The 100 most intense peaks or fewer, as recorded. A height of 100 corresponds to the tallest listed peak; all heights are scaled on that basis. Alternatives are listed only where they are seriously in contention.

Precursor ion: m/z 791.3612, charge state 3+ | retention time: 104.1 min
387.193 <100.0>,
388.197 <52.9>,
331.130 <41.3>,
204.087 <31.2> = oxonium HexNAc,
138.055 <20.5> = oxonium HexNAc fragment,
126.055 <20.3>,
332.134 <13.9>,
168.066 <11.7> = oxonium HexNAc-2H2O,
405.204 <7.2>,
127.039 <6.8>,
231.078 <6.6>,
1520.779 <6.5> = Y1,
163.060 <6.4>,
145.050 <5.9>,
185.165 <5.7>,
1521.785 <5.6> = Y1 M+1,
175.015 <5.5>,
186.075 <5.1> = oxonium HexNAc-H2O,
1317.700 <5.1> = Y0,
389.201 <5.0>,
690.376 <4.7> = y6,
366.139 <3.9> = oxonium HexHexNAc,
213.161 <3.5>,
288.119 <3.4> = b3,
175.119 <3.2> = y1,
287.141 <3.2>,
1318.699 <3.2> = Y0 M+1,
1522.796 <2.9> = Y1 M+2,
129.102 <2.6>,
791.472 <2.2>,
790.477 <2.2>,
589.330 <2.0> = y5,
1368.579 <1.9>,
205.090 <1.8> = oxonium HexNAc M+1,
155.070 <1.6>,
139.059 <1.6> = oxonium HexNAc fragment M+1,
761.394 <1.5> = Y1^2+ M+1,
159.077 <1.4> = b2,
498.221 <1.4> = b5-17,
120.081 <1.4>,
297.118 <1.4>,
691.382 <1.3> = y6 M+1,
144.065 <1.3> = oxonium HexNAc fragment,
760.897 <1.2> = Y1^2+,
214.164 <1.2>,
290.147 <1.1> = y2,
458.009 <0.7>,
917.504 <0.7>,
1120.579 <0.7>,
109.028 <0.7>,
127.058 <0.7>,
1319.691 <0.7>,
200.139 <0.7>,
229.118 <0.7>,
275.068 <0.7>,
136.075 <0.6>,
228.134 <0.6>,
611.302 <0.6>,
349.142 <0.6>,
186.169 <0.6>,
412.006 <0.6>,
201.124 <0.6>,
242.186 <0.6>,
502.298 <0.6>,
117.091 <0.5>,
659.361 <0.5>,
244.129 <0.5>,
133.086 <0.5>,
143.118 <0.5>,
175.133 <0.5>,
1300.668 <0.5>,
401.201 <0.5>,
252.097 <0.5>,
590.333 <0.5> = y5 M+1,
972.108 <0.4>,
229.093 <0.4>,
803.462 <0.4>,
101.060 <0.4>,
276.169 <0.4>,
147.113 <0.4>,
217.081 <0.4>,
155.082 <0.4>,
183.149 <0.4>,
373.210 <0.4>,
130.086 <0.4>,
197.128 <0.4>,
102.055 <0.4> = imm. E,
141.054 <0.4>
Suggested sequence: TGEIN[Glycan:HexNAc2Hex4]ITSIVDR, strong
Precursor error: -0.8 ppm | Intensity explained: 28% | Bond coverage: 6 of 11 | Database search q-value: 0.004 | From protein: Desmoglein-1 (DSG1, Q02413) | Location: 106-117 | Taxon: Homo sapiens | Precursor neutral mass: 2371.062 Da | Residues whose order the peaks leave open: T1-G2, I4-I6, S8-V10

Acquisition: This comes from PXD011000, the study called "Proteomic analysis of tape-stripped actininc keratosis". Taxonomy: Homo sapiens. The study evaluates tape stripping of the stratum corneum as a non-invasive way to profile the skin proteome in actinic keratosis. Tape strips from lesional and normal skin of five patients were analysed by label-free LC-MS/MS, each in two technical replicate injections. Tape-stripped stratum corneum; RapiGest extraction with sonication and heating, TCEP reduction, iodoacetamide alkylation, trypsin digestion, Oasis HLB desalting; label-free LC-MS/MS on Q Exactive. Recorded for this sample: material: skin stratum corneum (tape strip); clinical group: actinic keratosis lesion. Proteolysis: trypsin. MS2 spectra: HCD, acquired on Q Exactive.